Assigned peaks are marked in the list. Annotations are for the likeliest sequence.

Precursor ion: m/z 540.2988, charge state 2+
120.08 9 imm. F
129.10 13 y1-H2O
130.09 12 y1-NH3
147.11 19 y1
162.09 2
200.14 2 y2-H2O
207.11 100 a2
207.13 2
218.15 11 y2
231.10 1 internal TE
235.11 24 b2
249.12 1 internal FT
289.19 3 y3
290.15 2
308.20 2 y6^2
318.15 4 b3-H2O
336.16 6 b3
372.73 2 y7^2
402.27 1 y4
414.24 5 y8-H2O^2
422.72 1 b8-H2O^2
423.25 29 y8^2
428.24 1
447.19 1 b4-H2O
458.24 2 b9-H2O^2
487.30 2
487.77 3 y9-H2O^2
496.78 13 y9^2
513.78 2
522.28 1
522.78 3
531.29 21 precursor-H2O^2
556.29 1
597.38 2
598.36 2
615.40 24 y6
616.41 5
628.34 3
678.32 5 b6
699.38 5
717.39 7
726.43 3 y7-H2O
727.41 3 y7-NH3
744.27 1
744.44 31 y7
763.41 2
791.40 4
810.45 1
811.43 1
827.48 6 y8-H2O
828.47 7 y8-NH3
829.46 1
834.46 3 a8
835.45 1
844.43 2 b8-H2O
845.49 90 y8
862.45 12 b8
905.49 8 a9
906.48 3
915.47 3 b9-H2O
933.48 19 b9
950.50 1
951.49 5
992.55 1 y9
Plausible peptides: {"SFTEGRIAAK": "99%"}
Modifications: none
Bond coverage: 8 of 9

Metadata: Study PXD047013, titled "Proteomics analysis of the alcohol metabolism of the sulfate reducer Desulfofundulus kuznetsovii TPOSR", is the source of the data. The origin of the sample is Desulfofundulus sp. TPOSR. Recorded for this sample: strain: TPOSR (DSM 110707); genome: GCF_011393055.1; material: cells; treatment: methanol (20 mM) as electron donor; time: mid-exponential phase. The proteins had been digested by trypsin. Fragment spectra were generated by HCD and measured on Orbitrap Exploris 480.